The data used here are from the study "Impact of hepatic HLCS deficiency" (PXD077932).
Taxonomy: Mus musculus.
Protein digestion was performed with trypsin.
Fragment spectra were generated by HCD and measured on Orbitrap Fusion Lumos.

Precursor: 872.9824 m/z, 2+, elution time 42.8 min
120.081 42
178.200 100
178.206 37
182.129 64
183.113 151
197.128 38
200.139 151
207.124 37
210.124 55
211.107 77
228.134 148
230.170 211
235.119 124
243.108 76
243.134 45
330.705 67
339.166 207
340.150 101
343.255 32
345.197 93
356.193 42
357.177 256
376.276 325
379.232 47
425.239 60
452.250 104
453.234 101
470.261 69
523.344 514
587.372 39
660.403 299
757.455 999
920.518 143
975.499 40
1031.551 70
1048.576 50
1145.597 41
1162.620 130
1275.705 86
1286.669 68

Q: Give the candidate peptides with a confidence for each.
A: QVEILNQYPHFK[+229.1629] (0.99)

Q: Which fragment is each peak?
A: 376.276 is y1, 523.344 is y2, 660.403 is y3, 757.455 is y4, 920.518 is y5, 1048.576 is y6, 1162.620 is y7, 1275.705 is y8, 228.134 is b2, 357.177 is b3, 470.261 is b4, 1031.551 is y6-NH3, 1145.597 is y7-NH3, 210.124 is b2-H2O, 211.107 is b2-NH3, 339.166 is b3-H2O, 340.150 is b3-NH3, 452.250 is b4-H2O, 453.234 is b4-NH3, 200.139 is a2, 207.124 is internal PH-CO, 235.119 is internal PH, 243.108 is internal NQ, 243.134 is internal EI, 356.193 is internal LNQ, 120.081 is imm(F), 230.170 is intact tag

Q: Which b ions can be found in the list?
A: b2, b3 and b4.